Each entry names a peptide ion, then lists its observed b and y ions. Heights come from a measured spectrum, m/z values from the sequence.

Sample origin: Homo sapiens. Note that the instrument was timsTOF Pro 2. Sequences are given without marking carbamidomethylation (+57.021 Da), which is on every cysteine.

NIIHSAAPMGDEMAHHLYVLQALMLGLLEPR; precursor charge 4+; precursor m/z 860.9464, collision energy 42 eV
<peaks>
(272.1717 : 41) y2
(341.2183 : 42) b3
(401.2143 : 71) y3
(478.2773 : 45) b4
(514.2984 : 55) y4
(521.3099 : 16) y9++
(565.3093 : 22) b5
(627.3824 : 22) y5
(636.3464 : 15) b6
(684.3077 : 11) b13++
(684.4039 : 100) y6
(707.3835 : 36) b7
(719.8263 : 42) b14++
(797.4880 : 76) y7
(856.8853 : 53) b16++
(913.4272 : 26) b17++
(928.5284 : 25) y8
(935.4767 : 17) b9
(994.9589 : 4) b18++
(1041.6125 : 22) y9
(1044.4932 : 35) b19++
(1101.0352 : 29) b20++
(1107.5251 : 29) b11
(1112.6497 : 29) y10
(1165.0645 : 26) b21++
(1200.5830 : 17) b22++
(1240.7083 : 12) y11
(1257.1250 : 26) b23++
(1322.6453 : 40) b24++
</peaks>

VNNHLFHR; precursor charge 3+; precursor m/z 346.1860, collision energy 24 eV
<peaks>
(312.1779 : 39) y2
(355.1983 : 100) y5++
(412.2197 : 42) y6++
(459.2463 : 73) y3
(465.2205 : 4) b4
(469.2412 : 41) y7++
(572.3303 : 83) y4
(709.3893 : 39) y5
(823.4322 : 29) y6
</peaks>

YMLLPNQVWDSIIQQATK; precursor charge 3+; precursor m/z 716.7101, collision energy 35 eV
<peaks>
(295.1111 : 53) b2
(319.1976 : 38) y3
(408.1952 : 56) b3
(521.2792 : 28) b4
(575.3148 : 66) y5
(595.3142 : 57) y10++
(618.3320 : 53) b5
(644.8484 : 98) y11++
(688.3988 : 40) y6
(732.3749 : 26) b6
(801.4829 : 30) y7
(814.4255 : 35) y14++
(860.4335 : 81) b7
(870.9676 : 100) y15++
(888.5149 : 73) y8
(959.5019 : 14) b8
(1003.5419 : 43) y9
(1145.5812 : 28) b9
(1189.6212 : 72) y10
(1416.7482 : 24) y12
</peaks>

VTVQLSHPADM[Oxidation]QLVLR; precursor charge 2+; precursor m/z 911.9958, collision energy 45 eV
<peaks>
(387.2714 : 100) y3
(541.3344 : 46) b5
(765.4254 : 100) b7
(862.4781 : 80) b8
(933.5153 : 36) b9
(961.5135 : 97) y8
(1058.5663 : 85) y9
(1282.6572 : 92) y11
</peaks>

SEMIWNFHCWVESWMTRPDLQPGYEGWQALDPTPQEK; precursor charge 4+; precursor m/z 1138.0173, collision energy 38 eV
<peaks>
(461.2065 : 36) b4
(501.2668 : 25) y4
(602.3144 : 33) y5
(685.3409 : 34) y12++
(699.3672 : 61) y6
(814.3941 : 100) y7
(853.8582 : 37) b13++
(908.4310 : 52) y16++
(927.4782 : 33) y8
(946.8978 : 8) b14++
(972.4603 : 33) y17++
(998.5153 : 38) y9
(1062.9419 : 31) b16++
(1126.5739 : 21) y10
(1140.9924 : 36) b17++
(1303.5743 : 27) b20++
(1367.6036 : 29) b21++
(1498.7173 : 20) y13
(1526.1724 : 23) b24++
</peaks>

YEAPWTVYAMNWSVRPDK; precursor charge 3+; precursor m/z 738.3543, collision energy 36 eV
<peaks>
(293.1132 : 100) b2
(359.1925 : 72) y3
(364.1503 : 41) b3
(515.2936 : 42) y4
(566.7820 : 45) y9++
(614.3621 : 23) y5
(683.8323 : 35) y11++
(748.3301 : 37) b6
(783.8903 : 37) y13++
(887.4734 : 15) y7
(925.4564 : 54) y15++
(960.9749 : 31) y16++
(1001.5163 : 15) y8
(1025.4962 : 22) y17++
(1081.4989 : 35) b9
(1132.5568 : 19) y9
(1366.6572 : 19) y11
</peaks>